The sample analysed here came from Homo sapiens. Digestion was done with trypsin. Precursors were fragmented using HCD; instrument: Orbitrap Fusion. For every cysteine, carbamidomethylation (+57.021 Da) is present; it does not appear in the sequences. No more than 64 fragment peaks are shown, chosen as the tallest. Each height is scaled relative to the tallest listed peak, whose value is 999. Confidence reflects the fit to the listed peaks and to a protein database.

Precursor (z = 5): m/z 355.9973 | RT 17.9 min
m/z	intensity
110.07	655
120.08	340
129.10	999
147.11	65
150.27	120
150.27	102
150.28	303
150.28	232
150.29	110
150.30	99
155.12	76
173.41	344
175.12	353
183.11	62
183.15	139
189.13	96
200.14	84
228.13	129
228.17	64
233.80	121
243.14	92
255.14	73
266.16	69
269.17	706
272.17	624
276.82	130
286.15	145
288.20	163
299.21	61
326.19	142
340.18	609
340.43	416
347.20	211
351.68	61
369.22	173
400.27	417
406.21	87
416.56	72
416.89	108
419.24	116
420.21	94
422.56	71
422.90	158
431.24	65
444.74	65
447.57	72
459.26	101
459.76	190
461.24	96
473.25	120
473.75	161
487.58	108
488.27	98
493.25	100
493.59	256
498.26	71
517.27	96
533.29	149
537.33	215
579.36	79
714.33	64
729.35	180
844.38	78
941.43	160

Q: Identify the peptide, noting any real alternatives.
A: VKAPDNRETLDHKPR
Chance of being right: 0.99

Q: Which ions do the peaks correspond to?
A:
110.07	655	H immonium
120.08	340	?
129.10	999	?
147.11	65	?
150.27	120	?
150.27	102	?
150.28	303	?
150.28	232	?
150.29	110	?
150.30	99	?
155.12	76	?
173.41	344	?
175.12	353	y1
183.11	62	?
183.15	139	?
189.13	96	?
200.14	84	?
228.13	129	?
228.17	64	b2
233.80	121	?
243.14	92	?
255.14	73	y2-NH3
266.16	69	?
269.17	706	y4^2
272.17	624	y2
276.82	130	?
286.15	145	?
288.20	163	?
299.21	61	b3
326.19	142	?
340.18	609	?
340.43	416	?
347.20	211	?
351.68	61	?
369.22	173	?
400.27	417	y3
406.21	87	?
416.56	72	?
416.89	108	?
419.24	116	?
420.21	94	?
422.56	71	y10^3
422.90	158	?
431.24	65	?
444.74	65	parent^4
447.57	72	?
459.26	101	?
459.76	190	?
461.24	96	?
473.25	120	?
473.75	161	?
487.58	108	?
488.27	98	?
493.25	100	y12^3
493.59	256	?
498.26	71	?
517.27	96	?
533.29	149	?
537.33	215	y4
579.36	79	?
714.33	64	?
729.35	180	?
844.38	78	?
941.43	160	?

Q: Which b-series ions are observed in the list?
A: b2 and b3.

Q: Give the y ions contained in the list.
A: y1, y2, y3, y4, y10 and y12.